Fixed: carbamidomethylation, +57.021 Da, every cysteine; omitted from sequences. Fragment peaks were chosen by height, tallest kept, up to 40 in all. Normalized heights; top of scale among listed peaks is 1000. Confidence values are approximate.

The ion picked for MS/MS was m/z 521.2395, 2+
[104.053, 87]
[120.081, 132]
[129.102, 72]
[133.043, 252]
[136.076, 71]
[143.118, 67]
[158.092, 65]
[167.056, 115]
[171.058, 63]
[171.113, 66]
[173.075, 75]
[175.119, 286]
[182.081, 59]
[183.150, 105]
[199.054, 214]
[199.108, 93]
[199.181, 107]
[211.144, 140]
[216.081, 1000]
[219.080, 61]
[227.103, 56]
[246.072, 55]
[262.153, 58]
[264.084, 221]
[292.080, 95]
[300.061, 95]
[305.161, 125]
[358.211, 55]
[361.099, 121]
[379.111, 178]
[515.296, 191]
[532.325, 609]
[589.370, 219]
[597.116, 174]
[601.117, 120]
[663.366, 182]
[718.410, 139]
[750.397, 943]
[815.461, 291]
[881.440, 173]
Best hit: CMSMPLFR, secure, 99%
Mods: only the fixed ones
Elemental formula: C44H72N12O11S3
Explained intensity: 56%
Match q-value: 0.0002
Source protein: Arginine deiminase (arcA, S6A2A1)
Measured neutral mass: 1040.464 Da
Explained peaks:
[104.053, 87] imm M
[120.081, 132] imm F
[129.102, 72] none
[133.043, 252] a1
[136.076, 71] none
[143.118, 67] none
[158.092, 65] y1-NH3
[167.056, 115] none
[171.058, 63] none
[171.113, 66] none
[173.075, 75] none
[175.119, 286] y1
[182.081, 59] none
[183.150, 105] int. PL-CO
[199.054, 214] none
[199.108, 93] none
[199.181, 107] none
[211.144, 140] int. PL
[216.081, 1000] none
[219.080, 61] int. MS
[227.103, 56] none
[246.072, 55] none
[262.153, 58] none
[264.084, 221] a2
[292.080, 95] b2
[300.061, 95] none
[305.161, 125] y2-NH3
[358.211, 55] int. PLF
[361.099, 121] b3-H2O
[379.111, 178] b3
[515.296, 191] y4-NH3
[532.325, 609] y4
[589.370, 219] none
[597.116, 174] none
[601.117, 120] none
[663.366, 182] y5
[718.410, 139] none
[750.397, 943] y6
[815.461, 291] none
[881.440, 173] y7

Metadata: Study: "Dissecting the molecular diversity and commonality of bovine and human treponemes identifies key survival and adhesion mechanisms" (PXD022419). Sample details: organism: Treponema pedis; material: cell pellet. Protease used: trypsin. The mass spectrometer was Q Exactive.